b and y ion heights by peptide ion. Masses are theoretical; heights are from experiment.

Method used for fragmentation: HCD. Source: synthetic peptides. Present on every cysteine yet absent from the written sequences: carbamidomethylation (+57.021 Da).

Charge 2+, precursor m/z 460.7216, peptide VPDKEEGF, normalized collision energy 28
- 166.086 | 6 [y1]
- 197.128 | 2 [b2]
- 223.108 | 5 [y2]
- 312.155 | 1 [b3]
- 352.150 | 1 [y3]
- 411.187 | 100 [y7(2+)]
- 440.250 | 1 [b4]
- 481.193 | 1 [y4]
- 569.293 | 1 [b5]
- 609.288 | 4 [y5]
- 698.336 | 1 [b6]
- 724.315 | 15 [y6]
- 755.357 | 2 [b7]
- 821.368 | 32 [y7]

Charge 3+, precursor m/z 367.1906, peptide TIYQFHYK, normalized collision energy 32
- 147.113 | 38 [y1]
- 215.139 | 21 [b2]
- 224.121 | 5 [y3(2+)]
- 297.655 | 2 [y4(2+)]
- 310.176 | 100 [y2]
- 361.685 | 2 [y5(2+)]
- 378.202 | 1 [b3]
- 443.216 | 15 [y6(2+)]
- 447.235 | 82 [y3]
- 594.303 | 81 [y4]
- 722.362 | 37 [y5]
- 885.425 | 16 [y6]

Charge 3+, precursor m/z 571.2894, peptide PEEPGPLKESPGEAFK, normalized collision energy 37
- 147.113 | 68 [y1]
- 183.113 | 10 [y3(2+)]
- 227.103 | 100 [b2]
- 294.181 | 50 [y2]
- 324.671 | 9 [y6(2+)]
- 356.145 | 71 [b3]
- 365.218 | 65 [y3]
- 453.198 | 4 [b4]
- 489.251 | 8 [b9(2+)]
- 494.261 | 14 [y4]
- 496.756 | 18 [y9(2+)]
- 510.219 | 45 [b5]
- 551.282 | 14 [y5]
- 601.824 | 15 [y11(2+)]
- 607.272 | 4 [b6]
- 630.335 | 23 [y12(2+)]
- 648.335 | 70 [y6]
- 674.325 | 6 [b13(2+)]
- 678.862 | 71 [y13(2+)]
- 720.356 | 13 [b7]
- 735.367 | 48 [y7]
- 743.383 | 4 [y14(2+)]
- 807.904 | 4 [y15(2+)]
- 864.410 | 37 [y8]
- 992.505 | 28 [y9]
- 1105.589 | 5 [y10]
- 1259.663 | 4 [y12]

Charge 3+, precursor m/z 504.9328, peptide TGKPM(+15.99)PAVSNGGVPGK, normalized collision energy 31
- 147.113 | 5 [y1]
- 159.076 | 3 [b2]
- 204.134 | 8 [y2]
- 266.133 | 8 [b5(2+)]
- 287.171 | 2 [b3]
- 301.187 | 100 [y3]
- 314.660 | 13 [b6(2+)]
- 350.178 | 38 [b7(2+)]
- 384.224 | 1 [b4]
- 399.713 | 2 [b8(2+)]
- 400.255 | 3 [y4]
- 443.229 | 2 [b9(2+)]
- 457.277 | 4 [y5]
- 491.769 | 2 [y11(2+)]
- 514.298 | 17 [y6]
- 528.761 | 1 [b11(2+)]
- 531.260 | 26 [b5]
- 557.271 | 15 [b12(2+)]
- 613.814 | 1 [y13(2+)]
- 628.341 | 9 [y7]
- 699.349 | 19 [b7]
- 706.372 | 1 [y15(2+)]
- 715.373 | 30 [y8]
- 798.418 | 9 [b8]
- 814.442 | 17 [y9]
- 885.450 | 3 [b9]
- 982.532 | 2 [y11]
- 1113.536 | 2 [b12]

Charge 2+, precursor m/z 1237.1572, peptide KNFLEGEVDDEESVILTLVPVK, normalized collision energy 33
- 147.113 | 19 [y1]
- 243.145 | 5 [b2]
- 246.181 | 7 [y2]
- 343.234 | 100 [y3]
- 390.214 | 8 [b3]
- 442.302 | 22 [y4]
- 503.298 | 10 [b4]
- 555.386 | 6 [y5]
- 632.340 | 16 [b5]
- 656.434 | 8 [y6]
- 689.362 | 4 [b6]
- 703.310 | 7 [b12(2+)]
- 746.826 | 7 [b13(2+)]
- 769.518 | 8 [y7]
- 796.360 | 10 [b14(2+)]
- 818.404 | 11 [b7]
- 852.902 | 9 [b15(2+)]
- 917.473 | 10 [b8]
- 1032.500 | 5 [b9]
- 1068.703 | 4 [y10]
- 1147.527 | 5 [b10]
- 1276.569 | 5 [b11]
- 1556.842 | 7 [y14]
- 1591.712 | 11 [b14]
- 1655.910 | 5 [y15]
- 1704.796 | 5 [b15]
- 1841.974 | 5 [y17]

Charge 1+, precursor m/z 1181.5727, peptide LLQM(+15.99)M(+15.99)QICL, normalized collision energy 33
- 227.175 | 25 [b2]
- 292.133 | 58 [y2]
- 355.234 | 100 [b3]
- 405.217 | 23 [y3]
- 502.269 | 100 [b4]
- 649.305 | 45 [b5]
- 777.363 | 67 [b6]
- 890.447 | 13 [b7]

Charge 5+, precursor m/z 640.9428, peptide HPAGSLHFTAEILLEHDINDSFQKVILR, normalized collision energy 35
- 175.119 | 45 [y1]
- 235.119 | 60 [b2]
- 282.150 | 9 [b6(2+)]
- 288.203 | 25 [y2]
- 306.156 | 3 [b3]
- 314.729 | 6 [y5(2+)]
- 350.680 | 45 [b7(2+)]
- 363.178 | 3 [b4]
- 378.758 | 2 [y6(2+)]
- 401.287 | 52 [y3]
- 424.214 | 12 [b8(2+)]
- 450.210 | 8 [b5]
- 452.292 | 3 [y7(2+)]
- 474.738 | 12 [b9(2+)]
- 495.808 | 16 [y8(2+)]
- 500.355 | 100 [y4]
- 510.257 | 10 [b10(2+)]
- 528.955 | 10 [y13(3+)]
- 553.322 | 4 [y9(2+)]
- 563.294 | 67 [b6]
- 574.778 | 74 [b11(2+)]
- 585.306 | 4 [b16(3+)]
- 609.664 | 3 [y15(3+)]
- 610.343 | 12 [y10(2+)]
- 623.648 | 8 [b17(3+)]
- 628.450 | 79 [y5]
- 631.320 | 25 [b12(2+)]
- 647.358 | 2 [y16(3+)]
- 666.885 | 7 [y11(2+)]
- 687.862 | 4 [b13(2+)]
- 699.357 | 5 [b19(3+)]
- 700.353 | 17 [b7]
- 724.399 | 15 [y12(2+)]
- 744.404 | 2 [b14(2+)]
- 751.746 | 2 [y19(3+)]
- 756.509 | 36 [y6]
- 792.928 | 31 [y13(2+)]
- 808.925 | 4 [b15(2+)]
- 847.421 | 3 [b8]
- 857.450 | 11 [y14(2+)]
- 903.577 | 13 [y7]
- 913.992 | 11 [y15(2+)]
- 970.534 | 9 [y16(2+)]
- 990.609 | 18 [y8]
- 1019.506 | 2 [b10]
- 1027.076 | 3 [y17(2+)]
- 1091.597 | 4 [y18(2+)]
- 1105.636 | 9 [y9]
- 1149.561 | 3 [b21(2+)]
- 1177.639 | 3 [y20(2+)]
- 1219.679 | 19 [y10]
- 1332.763 | 11 [y11]
- 1447.790 | 11 [y12]
- 1487.801 | 2 [b14]
- 1584.849 | 3 [y13]

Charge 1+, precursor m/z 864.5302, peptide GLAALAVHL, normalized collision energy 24
- 269.161 | 75 [y2]
- 313.187 | 8 [b4]
- 368.229 | 38 [y3]
- 426.271 | 12 [b5]
- 439.266 | 24 [y4]
- 497.308 | 41 [b6]
- 552.350 | 12 [y5]
- 596.377 | 74 [b7]
- 623.388 | 12 [y6]
- 694.425 | 8 [y7]
- 733.436 | 100 [b8]

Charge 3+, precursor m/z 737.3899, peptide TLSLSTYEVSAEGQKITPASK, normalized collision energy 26
- 147.113 | 2 [y1]
- 215.139 | 32 [b2]
- 234.145 | 3 [y2]
- 302.171 | 13 [b3]
- 402.235 | 14 [y4]
- 415.255 | 1 [b4]
- 465.274 | 1 [y9(2+)]
- 502.287 | 1 [b5]
- 503.282 | 5 [y5]
- 565.314 | 1 [y11(2+)]
- 608.830 | 5 [y12(2+)]
- 616.366 | 2 [y6]
- 658.364 | 7 [y13(2+)]
- 722.886 | 12 [y14(2+)]
- 744.461 | 2 [y7]
- 766.398 | 1 [b7]
- 804.417 | 18 [y15(2+)]
- 854.941 | 24 [y16(2+)]
- 898.457 | 61 [y17(2+)]
- 929.541 | 6 [y9]
- 954.999 | 16 [y18(2+)]
- 989.012 | 1 [b19(2+)]
- 998.515 | 100 [y19(2+)]
- 1055.057 | 1 [y20(2+)]
- 1058.584 | 3 [y10]
- 1129.621 | 3 [y11]
- 1216.653 | 8 [y12]
- 1315.722 | 3 [y13]
- 1444.764 | 2 [y14]
- 1594.796 | 2 [b15]
- 1607.828 | 1 [y15]

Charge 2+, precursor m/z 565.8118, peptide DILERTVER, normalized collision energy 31
- 175.119 | 54 [y1]
- 229.118 | 13 [b2]
- 304.162 | 1 [y2]
- 330.693 | 15 [y5(2+)]
- 342.202 | 2 [b3]
- 403.230 | 1 [y3]
- 451.756 | 5 [y7(2+)]
- 504.278 | 7 [y4]
- 508.298 | 100 [y8(2+)]
- 627.346 | 1 [b5]
- 728.394 | 1 [b6]
- 827.462 | 4 [b7]
- 956.505 | 46 [b8]

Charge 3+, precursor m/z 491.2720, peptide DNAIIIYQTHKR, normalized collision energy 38
- 175.119 | 27 [y1]
- 220.640 | 1 [y3(2+)]
- 230.077 | 100 [b2]
- 271.164 | 2 [y4(2+)]
- 301.114 | 41 [b3]
- 303.214 | 12 [y2]
- 335.193 | 5 [y5(2+)]
- 414.198 | 2 [b4]
- 416.725 | 43 [y6(2+)]
- 440.273 | 16 [y3]
- 473.267 | 28 [y7(2+)]
- 529.809 | 15 [y8(2+)]
- 541.320 | 40 [y4]
- 586.351 | 3 [y9(2+)]
- 621.870 | 1 [y10(2+)]
- 669.379 | 43 [y5]
- 832.442 | 94 [y6]
- 945.526 | 36 [y7]
- 1058.611 | 9 [y8]

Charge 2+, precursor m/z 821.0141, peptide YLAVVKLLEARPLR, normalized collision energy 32
- 175.119 | 70 [y1]
- 277.155 | 66 [b2]
- 348.192 | 100 [b3]
- 385.256 | 45 [y3]
- 447.260 | 50 [b4]
- 546.329 | 12 [b5]
- 548.353 | 28 [y9(2+)]
- 597.888 | 17 [y10(2+)]
- 612.394 | 56 [y5]
- 647.422 | 26 [y11(2+)]
- 674.424 | 17 [b6]
- 682.940 | 41 [y12(2+)]
- 741.437 | 22 [y6]
- 787.508 | 21 [b7]
- 854.521 | 36 [y7]
- 967.605 | 29 [y8]
- 1029.634 | 19 [b9]
- 1095.700 | 43 [y9]
- 1194.768 | 32 [y10]
- 1256.772 | 20 [b11]
- 1466.909 | 24 [b13]